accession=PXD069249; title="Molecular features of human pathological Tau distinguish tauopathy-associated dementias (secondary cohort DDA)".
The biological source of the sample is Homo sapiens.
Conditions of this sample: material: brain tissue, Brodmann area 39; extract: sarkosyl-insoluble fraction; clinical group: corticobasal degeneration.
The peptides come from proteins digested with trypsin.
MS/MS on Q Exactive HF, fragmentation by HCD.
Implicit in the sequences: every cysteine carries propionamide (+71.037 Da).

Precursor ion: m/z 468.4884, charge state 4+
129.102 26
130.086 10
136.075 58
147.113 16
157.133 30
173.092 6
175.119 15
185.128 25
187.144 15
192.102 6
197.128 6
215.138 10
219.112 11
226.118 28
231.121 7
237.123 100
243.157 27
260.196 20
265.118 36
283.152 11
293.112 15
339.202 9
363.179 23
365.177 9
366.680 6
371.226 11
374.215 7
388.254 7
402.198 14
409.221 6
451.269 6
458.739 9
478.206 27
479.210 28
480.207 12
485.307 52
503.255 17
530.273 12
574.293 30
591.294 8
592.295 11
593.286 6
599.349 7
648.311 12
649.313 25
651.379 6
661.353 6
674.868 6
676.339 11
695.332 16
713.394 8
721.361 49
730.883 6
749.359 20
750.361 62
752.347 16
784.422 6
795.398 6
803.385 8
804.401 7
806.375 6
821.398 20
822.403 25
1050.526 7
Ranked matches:
1) TYEEGLKHEANNPQLK, confident, 99%
Formula: C81H127N23O28; Calculated monoisotopic mass: 1869.9221 Da; Error: +1.3 ppm; Bonds covered: 10 of 15; Measured neutral mass: 1869.924 Da; Stretches of unproven order: T1-Y2, G5-K7, H8-E9
Annotation:
y1-H2O	129.102
y1-NH3	130.086
imm Y	136.075
y1	147.113
int PQ	226.118
a2	237.123
y4^2	243.157
y2	260.196
b2	265.118
int YE	293.112
int PQL	339.202
y3-NH3	371.226
y3	388.254
b7-H2O^2	402.198
y4	485.307
y5	599.349
y12^2	674.868
y6	713.394
y13-NH3^2	730.883
y7	784.422
y14-NH3^2	795.398
b7-H2O	803.385
b14^2	806.375
b7	821.398
y9	1050.526